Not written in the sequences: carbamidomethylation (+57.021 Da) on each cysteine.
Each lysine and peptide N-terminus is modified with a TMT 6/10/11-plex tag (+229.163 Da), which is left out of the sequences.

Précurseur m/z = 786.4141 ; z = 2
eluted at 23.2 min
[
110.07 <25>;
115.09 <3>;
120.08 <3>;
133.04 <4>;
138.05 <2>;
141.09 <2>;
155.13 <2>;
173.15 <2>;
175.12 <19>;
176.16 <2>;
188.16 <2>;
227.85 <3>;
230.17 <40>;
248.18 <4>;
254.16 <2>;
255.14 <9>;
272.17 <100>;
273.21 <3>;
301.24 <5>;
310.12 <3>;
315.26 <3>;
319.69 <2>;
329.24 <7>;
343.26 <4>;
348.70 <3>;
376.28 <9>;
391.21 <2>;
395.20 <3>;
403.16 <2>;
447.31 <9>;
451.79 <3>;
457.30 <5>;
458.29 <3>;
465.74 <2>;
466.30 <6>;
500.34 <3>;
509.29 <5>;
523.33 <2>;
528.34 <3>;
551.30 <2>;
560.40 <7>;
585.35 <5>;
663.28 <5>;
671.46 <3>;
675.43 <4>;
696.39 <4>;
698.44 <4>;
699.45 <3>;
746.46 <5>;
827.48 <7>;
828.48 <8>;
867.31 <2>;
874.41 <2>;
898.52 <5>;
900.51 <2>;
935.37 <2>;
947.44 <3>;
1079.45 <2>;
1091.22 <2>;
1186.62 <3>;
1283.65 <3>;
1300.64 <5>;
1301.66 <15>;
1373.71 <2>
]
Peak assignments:
* 175.12 = y(1) +R
* 272.17 = y(2) +P
* 343.26 = b(1) +L
* 457.30 = b(2) +N
* 528.34 = b(3) +A
* 585.35 = b(4) +G
* 698.44 = b(5) +L
* 827.48 = b(6) +Q[+0.9840]
* 898.52 = b(7) +A
* 1300.64 = b(11)
* 254.16 = y(2)-H2O
* 255.14 = y(2)-NH3
* 315.26 = a(1)
* 500.34 = a(3)
* 230.17 = whole tag
Proposed peptide: LNAGLQ[+0.9840]AASEDPR - 0.99
Modified residues: deamidation on Q6; Calculated monoisotopic mass: 1570.8154 Da; Matched intensity: 52%; Bonds covered: 9 of 12; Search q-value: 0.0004; From protein: Retinol-binding protein 3 (RBP3, P10745); Position in protein: 372-384; Species: Homo sapiens; Order taken from the database: A8-D11

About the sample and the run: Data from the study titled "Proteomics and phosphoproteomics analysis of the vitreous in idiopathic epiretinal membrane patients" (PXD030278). Taxonomy: Homo sapiens. The study characterizes the vitreous proteome and phosphoproteome of patients with idiopathic epiretinal membrane, compared with patients with idiopathic macular hole as controls, to find fibrosis-related biomarkers and therapeutic targets. Samples were TMT-labelled and pooled, with parallel reaction monitoring used for verification. The sample: material: vitreous humor. Enzyme used for proteolysis: trypsin. Fragmentation: HCD; instrument: Orbitrap Exploris 480.